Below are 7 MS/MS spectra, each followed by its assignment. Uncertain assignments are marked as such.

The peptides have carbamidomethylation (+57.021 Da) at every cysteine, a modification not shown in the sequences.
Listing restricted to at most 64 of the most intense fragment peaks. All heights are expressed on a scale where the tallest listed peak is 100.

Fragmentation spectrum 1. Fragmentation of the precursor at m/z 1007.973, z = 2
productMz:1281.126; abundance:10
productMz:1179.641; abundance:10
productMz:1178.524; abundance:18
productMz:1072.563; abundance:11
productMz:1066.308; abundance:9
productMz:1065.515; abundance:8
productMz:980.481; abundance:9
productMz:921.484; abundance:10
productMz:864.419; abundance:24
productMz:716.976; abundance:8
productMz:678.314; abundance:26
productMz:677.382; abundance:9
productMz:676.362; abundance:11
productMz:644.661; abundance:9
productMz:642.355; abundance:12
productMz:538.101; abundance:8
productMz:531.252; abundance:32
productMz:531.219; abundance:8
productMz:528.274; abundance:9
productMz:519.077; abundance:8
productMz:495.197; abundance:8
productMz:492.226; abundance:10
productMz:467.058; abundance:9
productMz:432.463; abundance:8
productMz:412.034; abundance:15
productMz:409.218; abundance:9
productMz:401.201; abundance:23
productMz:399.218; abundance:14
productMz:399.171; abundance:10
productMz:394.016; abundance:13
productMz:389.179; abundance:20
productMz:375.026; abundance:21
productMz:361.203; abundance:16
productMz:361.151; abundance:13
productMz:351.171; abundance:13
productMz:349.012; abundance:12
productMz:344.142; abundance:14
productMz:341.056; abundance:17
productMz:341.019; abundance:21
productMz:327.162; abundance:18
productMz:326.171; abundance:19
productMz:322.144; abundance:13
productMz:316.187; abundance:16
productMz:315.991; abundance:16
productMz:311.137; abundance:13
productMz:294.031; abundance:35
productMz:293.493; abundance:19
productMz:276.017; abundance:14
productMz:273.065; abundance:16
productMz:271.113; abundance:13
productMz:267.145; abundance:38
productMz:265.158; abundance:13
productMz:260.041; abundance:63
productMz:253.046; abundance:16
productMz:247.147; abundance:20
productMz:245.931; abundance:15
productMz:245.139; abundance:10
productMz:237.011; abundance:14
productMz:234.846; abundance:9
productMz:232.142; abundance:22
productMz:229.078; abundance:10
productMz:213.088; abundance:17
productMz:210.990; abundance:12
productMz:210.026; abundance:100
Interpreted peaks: y2 232.142, y5 531.252, y6 678.314, y8 864.419, y10 1065.515, b4 401.201, b2-H2O 213.088, b3-H2O 326.171, a3 316.187
Candidate: [Acetyl]-TSIGTGYDLSNSVFSPDGR (90%)
Mods: acetylation on the N-terminus; Explained intensity: 18%; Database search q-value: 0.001; Protein match: Probable proteasome subunit alpha type-7 (PRE10, P21242); Protein positions: 2-20; Observed mass: 2013.931 Da

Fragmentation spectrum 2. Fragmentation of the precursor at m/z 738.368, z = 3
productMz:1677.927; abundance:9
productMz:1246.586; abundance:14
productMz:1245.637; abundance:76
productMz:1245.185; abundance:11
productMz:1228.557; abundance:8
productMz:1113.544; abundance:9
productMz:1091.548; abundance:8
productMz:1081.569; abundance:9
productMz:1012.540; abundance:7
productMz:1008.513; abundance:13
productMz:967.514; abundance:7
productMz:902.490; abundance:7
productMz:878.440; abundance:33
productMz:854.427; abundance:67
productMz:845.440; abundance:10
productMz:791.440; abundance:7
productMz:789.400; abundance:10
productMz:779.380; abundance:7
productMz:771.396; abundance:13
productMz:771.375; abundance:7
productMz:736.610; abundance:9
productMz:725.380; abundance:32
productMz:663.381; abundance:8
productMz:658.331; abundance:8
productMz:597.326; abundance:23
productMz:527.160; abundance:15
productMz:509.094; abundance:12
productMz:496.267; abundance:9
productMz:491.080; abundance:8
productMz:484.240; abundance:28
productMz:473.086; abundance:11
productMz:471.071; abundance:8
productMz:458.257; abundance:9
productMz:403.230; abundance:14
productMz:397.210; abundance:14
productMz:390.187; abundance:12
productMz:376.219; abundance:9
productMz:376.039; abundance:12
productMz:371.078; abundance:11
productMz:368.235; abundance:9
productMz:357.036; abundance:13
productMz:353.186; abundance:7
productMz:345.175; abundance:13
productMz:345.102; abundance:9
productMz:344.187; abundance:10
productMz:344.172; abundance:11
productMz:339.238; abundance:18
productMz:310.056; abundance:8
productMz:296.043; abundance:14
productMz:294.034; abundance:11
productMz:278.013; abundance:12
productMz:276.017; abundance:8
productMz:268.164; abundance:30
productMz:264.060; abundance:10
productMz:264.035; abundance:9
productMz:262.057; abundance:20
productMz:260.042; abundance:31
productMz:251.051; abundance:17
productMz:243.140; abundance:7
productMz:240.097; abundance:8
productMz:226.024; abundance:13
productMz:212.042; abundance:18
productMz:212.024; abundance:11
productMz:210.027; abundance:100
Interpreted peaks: y3 397.210, y4 484.240, y5 597.326, y6 725.380, y7 854.427, y8 967.514, y9 1081.569, b3 345.175, b4 458.257, b7 789.400, b8 902.490, b7-H2O 771.396, b10-H2O 1113.544, b11-NH3 1228.557
Candidate: SKELTTEIDNNIEQISSYK via the M+1 peak (90%)
Mods: none; Explained intensity: 25%; Observed mass: 2212.082 Da (M+1 peak)

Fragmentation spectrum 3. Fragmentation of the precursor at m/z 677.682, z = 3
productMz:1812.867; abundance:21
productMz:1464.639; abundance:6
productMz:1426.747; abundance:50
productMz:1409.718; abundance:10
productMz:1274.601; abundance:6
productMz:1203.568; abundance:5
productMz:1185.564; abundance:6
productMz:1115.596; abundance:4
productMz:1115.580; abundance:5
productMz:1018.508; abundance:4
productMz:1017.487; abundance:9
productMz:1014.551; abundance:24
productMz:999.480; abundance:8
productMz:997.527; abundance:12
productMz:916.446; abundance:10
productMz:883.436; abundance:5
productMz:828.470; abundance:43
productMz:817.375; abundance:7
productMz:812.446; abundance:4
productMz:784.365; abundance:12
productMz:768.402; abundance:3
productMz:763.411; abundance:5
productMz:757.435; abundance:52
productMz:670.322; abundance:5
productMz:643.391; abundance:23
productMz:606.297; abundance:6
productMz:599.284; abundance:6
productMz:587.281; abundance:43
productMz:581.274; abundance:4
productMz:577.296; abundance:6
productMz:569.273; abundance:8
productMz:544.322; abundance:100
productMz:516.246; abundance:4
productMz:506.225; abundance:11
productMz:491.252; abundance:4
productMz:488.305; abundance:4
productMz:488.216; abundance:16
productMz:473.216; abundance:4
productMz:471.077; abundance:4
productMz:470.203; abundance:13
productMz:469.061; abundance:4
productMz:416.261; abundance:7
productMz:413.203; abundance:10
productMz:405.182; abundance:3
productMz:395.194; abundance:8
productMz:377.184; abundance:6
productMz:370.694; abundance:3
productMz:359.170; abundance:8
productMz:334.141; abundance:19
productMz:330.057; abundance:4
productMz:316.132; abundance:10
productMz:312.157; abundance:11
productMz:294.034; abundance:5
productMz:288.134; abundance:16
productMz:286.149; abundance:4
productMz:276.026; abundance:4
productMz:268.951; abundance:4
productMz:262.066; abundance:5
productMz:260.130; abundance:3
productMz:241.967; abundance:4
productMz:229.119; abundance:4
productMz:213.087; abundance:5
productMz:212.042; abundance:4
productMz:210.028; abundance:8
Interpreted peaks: y3 416.261, y5 544.322, y6 643.391, y7 757.435, y8 828.470, y9 1014.551, y10 1115.596, y13 1426.747, y14++ 763.411, b3 334.141, b4 405.182, b5 506.225, b8 817.375, b9 916.446, b10 1017.487, b11 1203.568, b12 1274.601, y2-NH3 286.149, y9-NH3 997.527, y13-NH3 1409.718, b3-H2O 316.132, b5-H2O 488.216, b6-H2O 587.281, b10-H2O 999.480, b11-H2O 1185.564, a4 377.184, int PD 213.087, int TW 288.134, int VPD 312.157, int TWA 359.170, int TVPD 413.203, int TWAN 473.216, int PDVTW 599.284, int PDVTWA 670.322
Candidate: EGFATVPDVTWANVGALQR (99%)
Mods: none; Explained intensity: 77%; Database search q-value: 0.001; Protein match: Ribosome biogenesis ATPase RIX7 (RIX7, Q07844); Protein positions: 522-540; Observed mass: 2030.024 Da

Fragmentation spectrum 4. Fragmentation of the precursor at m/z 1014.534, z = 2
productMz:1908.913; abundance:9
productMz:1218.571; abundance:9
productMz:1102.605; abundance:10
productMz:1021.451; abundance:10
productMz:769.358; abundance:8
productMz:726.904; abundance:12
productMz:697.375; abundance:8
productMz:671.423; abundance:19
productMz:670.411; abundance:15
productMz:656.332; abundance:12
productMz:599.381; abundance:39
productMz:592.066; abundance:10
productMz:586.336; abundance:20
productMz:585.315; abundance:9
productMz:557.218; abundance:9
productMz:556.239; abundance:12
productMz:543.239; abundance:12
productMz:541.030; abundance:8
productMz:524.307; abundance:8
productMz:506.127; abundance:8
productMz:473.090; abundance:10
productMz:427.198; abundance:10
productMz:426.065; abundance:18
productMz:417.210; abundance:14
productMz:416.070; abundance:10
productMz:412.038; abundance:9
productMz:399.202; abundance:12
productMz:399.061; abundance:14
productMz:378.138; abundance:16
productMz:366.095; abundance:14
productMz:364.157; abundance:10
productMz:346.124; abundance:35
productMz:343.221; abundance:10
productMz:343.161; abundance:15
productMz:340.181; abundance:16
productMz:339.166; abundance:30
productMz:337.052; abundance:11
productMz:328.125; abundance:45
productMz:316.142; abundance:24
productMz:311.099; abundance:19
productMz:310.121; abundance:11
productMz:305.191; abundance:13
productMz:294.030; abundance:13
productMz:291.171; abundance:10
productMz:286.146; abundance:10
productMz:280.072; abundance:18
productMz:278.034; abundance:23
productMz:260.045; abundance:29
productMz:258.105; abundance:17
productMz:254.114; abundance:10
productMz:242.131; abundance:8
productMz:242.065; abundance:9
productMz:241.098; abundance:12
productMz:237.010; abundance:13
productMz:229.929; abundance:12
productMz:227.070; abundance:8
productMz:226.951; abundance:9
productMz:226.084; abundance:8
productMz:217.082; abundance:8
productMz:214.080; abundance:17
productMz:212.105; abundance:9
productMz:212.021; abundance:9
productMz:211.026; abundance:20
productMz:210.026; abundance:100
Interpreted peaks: y5 599.381, y6 670.411, b3-H2O 241.098, b4-H2O 328.125, b5-H2O 427.198, b6-H2O 556.239, b6-NH3 557.218
Candidate: NGSSVELSPSTWIAPELLK (60%)
Observed mass: 2027.053 Da

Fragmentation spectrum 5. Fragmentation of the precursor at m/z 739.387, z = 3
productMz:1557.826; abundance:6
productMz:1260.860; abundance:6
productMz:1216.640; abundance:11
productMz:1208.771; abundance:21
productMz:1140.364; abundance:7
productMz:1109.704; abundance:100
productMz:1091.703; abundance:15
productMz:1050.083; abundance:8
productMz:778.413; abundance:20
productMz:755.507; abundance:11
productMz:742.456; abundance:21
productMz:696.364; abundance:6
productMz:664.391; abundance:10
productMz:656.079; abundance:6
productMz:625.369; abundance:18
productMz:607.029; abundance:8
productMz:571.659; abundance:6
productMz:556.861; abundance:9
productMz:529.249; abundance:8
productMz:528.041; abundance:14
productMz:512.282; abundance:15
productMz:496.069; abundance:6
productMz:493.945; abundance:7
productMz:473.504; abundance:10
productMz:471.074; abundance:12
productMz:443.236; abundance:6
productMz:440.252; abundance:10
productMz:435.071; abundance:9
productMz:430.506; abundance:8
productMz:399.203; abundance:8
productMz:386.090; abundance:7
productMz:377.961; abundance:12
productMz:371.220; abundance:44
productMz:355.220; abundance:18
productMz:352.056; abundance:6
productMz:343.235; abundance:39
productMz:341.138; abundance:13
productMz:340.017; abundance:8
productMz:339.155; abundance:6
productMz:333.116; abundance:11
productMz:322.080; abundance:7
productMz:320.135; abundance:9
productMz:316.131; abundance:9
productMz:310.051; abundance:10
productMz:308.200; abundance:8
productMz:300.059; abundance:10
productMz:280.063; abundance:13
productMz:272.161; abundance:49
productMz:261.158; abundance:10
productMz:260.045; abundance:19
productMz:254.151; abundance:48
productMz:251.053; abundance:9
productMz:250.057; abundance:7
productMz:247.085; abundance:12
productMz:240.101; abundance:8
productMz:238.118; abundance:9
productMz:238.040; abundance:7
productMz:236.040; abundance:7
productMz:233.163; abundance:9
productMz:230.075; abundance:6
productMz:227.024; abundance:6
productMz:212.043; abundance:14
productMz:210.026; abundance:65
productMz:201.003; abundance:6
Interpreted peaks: y6 778.413
Candidate: TSIQIDPELLDNVDEFVIR (60%)
Observed mass: 2215.139 Da

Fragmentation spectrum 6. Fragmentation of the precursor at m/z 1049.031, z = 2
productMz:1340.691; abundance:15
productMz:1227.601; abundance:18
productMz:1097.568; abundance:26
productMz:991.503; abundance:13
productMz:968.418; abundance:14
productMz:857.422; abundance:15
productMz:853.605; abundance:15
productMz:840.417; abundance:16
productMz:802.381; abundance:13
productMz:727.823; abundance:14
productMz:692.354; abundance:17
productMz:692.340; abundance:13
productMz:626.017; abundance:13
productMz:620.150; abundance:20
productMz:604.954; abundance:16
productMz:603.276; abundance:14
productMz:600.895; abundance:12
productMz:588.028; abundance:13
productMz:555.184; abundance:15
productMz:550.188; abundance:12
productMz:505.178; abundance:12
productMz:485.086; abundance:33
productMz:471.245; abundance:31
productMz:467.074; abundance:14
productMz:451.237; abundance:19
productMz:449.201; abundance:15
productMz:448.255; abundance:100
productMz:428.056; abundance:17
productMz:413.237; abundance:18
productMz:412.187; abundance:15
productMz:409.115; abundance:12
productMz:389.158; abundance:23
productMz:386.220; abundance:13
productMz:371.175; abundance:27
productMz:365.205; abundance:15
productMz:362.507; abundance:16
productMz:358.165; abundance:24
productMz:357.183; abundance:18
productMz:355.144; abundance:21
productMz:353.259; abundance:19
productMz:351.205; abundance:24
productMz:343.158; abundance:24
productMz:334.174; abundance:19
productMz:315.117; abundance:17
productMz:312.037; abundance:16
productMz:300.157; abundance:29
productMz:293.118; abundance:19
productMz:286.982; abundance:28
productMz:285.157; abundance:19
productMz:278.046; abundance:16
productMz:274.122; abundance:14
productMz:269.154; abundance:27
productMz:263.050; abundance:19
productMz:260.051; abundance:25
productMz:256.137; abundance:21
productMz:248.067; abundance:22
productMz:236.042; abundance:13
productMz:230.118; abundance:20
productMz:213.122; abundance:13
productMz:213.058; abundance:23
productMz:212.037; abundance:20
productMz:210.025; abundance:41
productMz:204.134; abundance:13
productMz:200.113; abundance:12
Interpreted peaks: y2 204.134, y3 351.205, y4 448.255, b4 471.245, y3-NH3 334.174
Candidate: ILEDLCNISSLYEVPFGK (60%)
Observed mass: 2096.047 Da

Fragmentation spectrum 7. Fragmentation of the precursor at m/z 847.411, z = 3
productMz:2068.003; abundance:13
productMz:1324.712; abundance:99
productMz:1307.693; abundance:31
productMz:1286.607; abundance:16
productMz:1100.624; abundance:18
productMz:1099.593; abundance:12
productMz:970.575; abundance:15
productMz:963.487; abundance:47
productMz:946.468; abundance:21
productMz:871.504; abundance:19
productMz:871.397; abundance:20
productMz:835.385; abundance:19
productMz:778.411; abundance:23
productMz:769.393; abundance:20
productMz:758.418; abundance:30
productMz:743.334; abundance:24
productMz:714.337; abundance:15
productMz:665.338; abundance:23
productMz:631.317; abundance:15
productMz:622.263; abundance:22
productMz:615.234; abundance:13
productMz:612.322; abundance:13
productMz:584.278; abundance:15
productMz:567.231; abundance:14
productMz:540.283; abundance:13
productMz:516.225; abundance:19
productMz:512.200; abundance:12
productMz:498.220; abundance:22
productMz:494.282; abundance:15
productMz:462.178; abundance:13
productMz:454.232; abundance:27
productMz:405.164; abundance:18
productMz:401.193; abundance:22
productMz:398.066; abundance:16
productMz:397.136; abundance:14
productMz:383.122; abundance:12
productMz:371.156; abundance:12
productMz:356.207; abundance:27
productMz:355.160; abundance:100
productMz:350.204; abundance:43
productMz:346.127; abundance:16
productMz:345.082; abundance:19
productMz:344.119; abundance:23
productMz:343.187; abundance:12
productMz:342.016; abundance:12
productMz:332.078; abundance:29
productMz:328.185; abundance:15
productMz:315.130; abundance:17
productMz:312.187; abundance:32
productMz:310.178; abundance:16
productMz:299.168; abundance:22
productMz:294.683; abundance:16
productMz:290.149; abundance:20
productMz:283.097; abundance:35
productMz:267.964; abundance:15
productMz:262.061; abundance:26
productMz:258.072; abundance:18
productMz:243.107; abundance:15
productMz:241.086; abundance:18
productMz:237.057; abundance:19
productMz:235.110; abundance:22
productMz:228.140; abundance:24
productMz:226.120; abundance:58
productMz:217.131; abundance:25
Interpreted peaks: y5 665.338, y6 778.411, y8 963.487, y10++ 612.322, b5 516.225, y8-NH3 946.468, b5-H2O 498.220
Candidate: ALTDDLMNSNGQGFLNAIEDFVR (60%)
Observed mass: 2539.211 Da

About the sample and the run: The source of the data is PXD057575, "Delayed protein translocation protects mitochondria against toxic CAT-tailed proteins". Material from Saccharomyces cerevisiae was analysed. Protein cleavage by trypsin. The experiment used impact II as its mass spectrometer. Multiply charged fragments may be listed at their singly charged m/z, since the data were charge-deconvoluted.